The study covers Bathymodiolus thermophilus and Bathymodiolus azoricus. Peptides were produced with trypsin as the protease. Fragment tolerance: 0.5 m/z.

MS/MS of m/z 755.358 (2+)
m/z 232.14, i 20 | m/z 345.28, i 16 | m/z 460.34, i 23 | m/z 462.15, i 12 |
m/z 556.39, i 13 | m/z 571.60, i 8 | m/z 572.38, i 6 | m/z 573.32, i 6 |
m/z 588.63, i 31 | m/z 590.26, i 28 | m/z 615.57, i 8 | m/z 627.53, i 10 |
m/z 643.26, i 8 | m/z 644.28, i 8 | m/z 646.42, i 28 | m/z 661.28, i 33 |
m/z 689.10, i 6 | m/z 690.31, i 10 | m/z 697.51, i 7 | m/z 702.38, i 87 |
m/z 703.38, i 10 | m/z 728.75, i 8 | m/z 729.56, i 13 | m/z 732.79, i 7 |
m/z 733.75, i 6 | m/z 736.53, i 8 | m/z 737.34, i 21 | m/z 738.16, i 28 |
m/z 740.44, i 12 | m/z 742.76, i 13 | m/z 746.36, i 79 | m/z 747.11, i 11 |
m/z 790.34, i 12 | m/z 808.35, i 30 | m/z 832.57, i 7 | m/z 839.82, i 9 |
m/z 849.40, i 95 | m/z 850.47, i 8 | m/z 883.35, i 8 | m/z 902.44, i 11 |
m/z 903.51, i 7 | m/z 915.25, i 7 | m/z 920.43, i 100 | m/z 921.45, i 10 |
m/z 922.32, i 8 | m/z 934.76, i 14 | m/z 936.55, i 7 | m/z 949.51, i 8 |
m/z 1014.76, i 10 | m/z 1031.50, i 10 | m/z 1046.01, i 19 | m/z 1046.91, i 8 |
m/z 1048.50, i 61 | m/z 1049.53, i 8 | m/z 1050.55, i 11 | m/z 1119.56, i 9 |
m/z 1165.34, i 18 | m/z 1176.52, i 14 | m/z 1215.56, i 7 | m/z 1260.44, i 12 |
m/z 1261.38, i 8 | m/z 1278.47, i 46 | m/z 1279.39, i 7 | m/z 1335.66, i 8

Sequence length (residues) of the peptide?
Number of residues: 14.

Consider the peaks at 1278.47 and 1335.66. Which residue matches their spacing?
Observed 57.19, residue mass 57.02, matched to glycine (G).

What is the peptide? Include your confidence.
AFDGAQAFNQDIGR
How sure: 0.99

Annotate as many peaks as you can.
232.14: y2
345.28: y3
460.34: y4
702.38: y6
849.40: y7
920.43: y8
1048.50: y9
1119.56: y10
1176.52: y11
588.63: y11^2
646.42: y12^2
462.15: b5
590.26: b6
661.28: b7
808.35: b8
1050.55: b10
1165.34: b11
1278.47: b12
1335.66: b13
902.44: y8-H2O
1031.50: y9-NH3
643.26: b7-H2O
644.28: b7-NH3
790.34: b8-H2O
746.36: parent-H2O^2
703.38: y6 13C
850.47: y7 13C
921.45: y8 13C
1049.53: y9 13C
1279.39: b12 13C

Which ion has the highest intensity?
It is y8 at m/z 920.43: the last 8 residues (AFNQDIGR), charge 1+.

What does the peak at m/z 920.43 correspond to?
The peak at m/z 920.43 is y8: the last 8 residues (AFNQDIGR), charge 1+.

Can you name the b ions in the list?
b5, b6, b7, b8, b10, b11, b12 and b13.